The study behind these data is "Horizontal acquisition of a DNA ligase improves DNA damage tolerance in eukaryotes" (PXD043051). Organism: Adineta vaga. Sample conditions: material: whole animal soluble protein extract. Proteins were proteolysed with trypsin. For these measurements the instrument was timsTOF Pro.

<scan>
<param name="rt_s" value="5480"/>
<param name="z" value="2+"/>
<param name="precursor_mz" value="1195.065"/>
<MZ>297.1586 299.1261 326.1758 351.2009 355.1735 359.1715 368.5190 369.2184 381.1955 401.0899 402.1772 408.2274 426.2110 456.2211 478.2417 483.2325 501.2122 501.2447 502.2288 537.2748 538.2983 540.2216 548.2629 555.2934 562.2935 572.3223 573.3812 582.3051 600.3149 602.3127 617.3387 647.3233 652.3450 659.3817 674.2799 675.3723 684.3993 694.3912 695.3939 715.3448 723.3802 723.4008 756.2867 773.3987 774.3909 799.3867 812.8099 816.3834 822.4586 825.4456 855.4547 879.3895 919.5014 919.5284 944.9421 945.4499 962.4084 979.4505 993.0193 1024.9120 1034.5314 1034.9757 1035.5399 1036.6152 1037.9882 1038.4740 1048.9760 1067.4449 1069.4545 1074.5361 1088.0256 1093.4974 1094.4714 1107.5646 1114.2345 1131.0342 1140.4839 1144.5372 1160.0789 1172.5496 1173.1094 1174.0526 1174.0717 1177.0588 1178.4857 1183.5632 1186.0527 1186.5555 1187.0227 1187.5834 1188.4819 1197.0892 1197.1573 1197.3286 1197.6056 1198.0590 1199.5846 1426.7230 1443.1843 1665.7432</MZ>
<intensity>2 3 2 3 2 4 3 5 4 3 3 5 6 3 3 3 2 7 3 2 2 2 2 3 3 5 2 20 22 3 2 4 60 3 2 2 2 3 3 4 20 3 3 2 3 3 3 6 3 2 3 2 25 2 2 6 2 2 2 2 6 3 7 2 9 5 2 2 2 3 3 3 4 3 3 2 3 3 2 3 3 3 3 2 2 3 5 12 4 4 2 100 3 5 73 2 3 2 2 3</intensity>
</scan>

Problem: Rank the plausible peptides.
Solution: AGSVWVN[Deamidated]TYDNFDPVAPFGGFK
Assignment confidence: near certain, 99%

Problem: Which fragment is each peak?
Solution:
| m/z | ion |
|---|---|
| 297.1586 | b4-H2O |
| 351.2009 | y3 |
| 359.1715 | int. PFGG |
| 408.2274 | y4 |
| 483.2325 | b5-H2O |
| 501.2447 | b5 |
| 502.2288 | int. WVN[Deamidated]T |
| 555.2934 | y5 |
| 572.3223 | a6 |
| 582.3051 | b6-H2O |
| 600.3149 | b6 |
| 652.3450 | y6 |
| 715.3448 | b7 |
| 723.3802 | y7 |
| 816.3834 | b8 |
| 822.4586 | y8 |
| 919.5014 | y9 |
| 944.9421 | y17++ |
| 962.4084 | b9-NH3 |
| 979.4505 | b9 |
| 1034.5314 | y10 |
| 1035.5399 | y10 iso1 |
| 1037.9882 | y18++ |
| 1094.4714 | b10 |
| 1131.0342 | y20++ |
| 1186.0527 | p-H2O++ |
| 1186.5555 | p-NH3++ |

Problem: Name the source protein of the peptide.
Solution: Aldehyde dehydrogenase domain-containing protein (XAT740_LOCUS40638, A0A815UMY7, Adineta ricciae), residues 488 to 509; number of other genes with the same peptide: 7.